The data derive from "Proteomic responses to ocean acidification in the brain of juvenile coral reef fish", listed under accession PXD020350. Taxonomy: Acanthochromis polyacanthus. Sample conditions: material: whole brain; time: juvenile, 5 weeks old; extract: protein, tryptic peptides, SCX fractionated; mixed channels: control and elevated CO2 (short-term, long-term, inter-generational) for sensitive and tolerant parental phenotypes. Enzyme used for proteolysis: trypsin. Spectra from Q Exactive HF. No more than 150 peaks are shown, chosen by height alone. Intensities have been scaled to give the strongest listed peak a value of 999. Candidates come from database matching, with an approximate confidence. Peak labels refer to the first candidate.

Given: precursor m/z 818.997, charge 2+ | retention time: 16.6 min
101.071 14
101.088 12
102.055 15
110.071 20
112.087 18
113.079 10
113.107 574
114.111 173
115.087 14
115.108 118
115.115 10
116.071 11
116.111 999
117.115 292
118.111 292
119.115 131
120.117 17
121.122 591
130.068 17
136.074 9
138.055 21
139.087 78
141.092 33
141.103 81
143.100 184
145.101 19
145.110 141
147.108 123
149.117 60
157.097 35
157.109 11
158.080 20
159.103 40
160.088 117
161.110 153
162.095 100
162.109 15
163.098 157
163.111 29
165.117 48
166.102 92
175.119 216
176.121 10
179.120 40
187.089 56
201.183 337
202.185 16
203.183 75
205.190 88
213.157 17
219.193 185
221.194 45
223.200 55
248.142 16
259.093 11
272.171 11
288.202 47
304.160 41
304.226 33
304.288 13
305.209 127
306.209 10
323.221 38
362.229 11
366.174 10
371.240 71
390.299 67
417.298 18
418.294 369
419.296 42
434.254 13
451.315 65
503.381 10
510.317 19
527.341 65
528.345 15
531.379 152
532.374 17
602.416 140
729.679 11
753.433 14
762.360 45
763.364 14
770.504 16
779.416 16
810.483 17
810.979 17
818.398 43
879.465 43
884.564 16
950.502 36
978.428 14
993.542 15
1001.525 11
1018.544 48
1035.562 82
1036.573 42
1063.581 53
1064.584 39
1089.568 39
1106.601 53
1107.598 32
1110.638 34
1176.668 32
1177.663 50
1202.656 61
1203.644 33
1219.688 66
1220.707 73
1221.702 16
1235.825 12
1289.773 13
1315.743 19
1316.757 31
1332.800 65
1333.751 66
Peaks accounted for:
mz,ion
175.119,y1
371.240,y3
527.341,y4
753.433,y6
1035.562,y9
1106.601,y10
1219.688,y11
418.294,b1
531.379,b2
602.416,b3
770.504,b5
1110.638,b8
157.109,y1-H2O
510.317,y4-NH3
1018.544,y9-NH3
1089.568,y10-NH3
1202.656,y11-NH3
390.299,a1
503.381,a2
810.483,precursor-NH3^2
102.055,imm(E)
112.087,imm(R-NH3)
305.209,tag ion
113.107,reporter ion
114.111,reporter ion
115.108,reporter ion
115.115,reporter ion
116.111,reporter ion
117.115,reporter ion
118.111,reporter ion
119.115,reporter ion
120.117,reporter ion
121.122,reporter ion
176.121,y1 isotope
419.296,b1 isotope
528.345,y4 isotope
810.979,precursor-NH3^2 isotope
1036.573,y9 isotope
1107.598,y10 isotope
Leading candidate: [+304.2054]-IIAPANPERPVR
Confidence: 90%
Runners-up: -
PTMs: an iTRAQ 8-plex tag on the N-terminus
Explained intensity: 58%
Bonds covered: 8 of 11
Neutral mass: 1635.979 Da